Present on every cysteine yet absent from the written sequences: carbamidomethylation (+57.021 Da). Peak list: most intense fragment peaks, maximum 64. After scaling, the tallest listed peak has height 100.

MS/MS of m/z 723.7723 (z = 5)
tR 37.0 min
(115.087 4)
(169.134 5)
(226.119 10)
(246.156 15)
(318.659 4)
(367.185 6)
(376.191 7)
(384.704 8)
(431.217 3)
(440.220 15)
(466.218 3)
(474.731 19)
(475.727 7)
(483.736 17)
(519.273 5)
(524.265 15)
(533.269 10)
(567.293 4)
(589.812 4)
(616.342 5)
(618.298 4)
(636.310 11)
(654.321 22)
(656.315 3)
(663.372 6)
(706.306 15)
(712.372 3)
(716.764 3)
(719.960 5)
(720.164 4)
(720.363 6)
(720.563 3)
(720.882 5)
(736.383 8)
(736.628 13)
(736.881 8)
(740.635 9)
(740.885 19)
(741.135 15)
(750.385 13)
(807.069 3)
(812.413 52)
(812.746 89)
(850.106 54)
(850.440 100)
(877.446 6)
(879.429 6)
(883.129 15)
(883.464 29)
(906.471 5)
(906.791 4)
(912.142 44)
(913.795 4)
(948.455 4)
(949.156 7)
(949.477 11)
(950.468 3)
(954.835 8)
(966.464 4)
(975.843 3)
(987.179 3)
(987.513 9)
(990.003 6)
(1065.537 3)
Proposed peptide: (ac)-KSHSSSPQSVLWNRPQPSEDRLPSQQGLAEAR 90%
Formula: C153H244N50O52; Monoisotopic mass: 3613.7986 Da; Error: +7.3 ppm; Matched intensity: 59%; Bonds covered: 14 of 31; Protein match: Phosphatidylinositol-3,5-bisphosphate 3-phosphatase MTMR14 (MTMR14, Q8NCE2); Organism: Homo sapiens
Labelled peaks:
y2: 246.156
y6: 616.342
y12^2: 663.372
y19^3: 712.372
precursor-H2O^5: 720.164
precursor-NH3^5: 720.363
precursor-NH3^5+i: 720.563
y13^2: 720.882
y20^3: 750.385
y21^3: 812.413
y21^3+i: 812.746
y22^3: 850.106
y22^3+i: 850.440
y16^2: 877.446
y23^3: 883.129
y23^3+i: 883.464
y24^3: 912.142
y25^3: 954.835
y26^3: 987.179
y26^3+i: 987.513
y18^2: 990.003

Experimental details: Sample species: Homo sapiens. The protein sample was treated with trypsin for digestion. These are HCD spectra.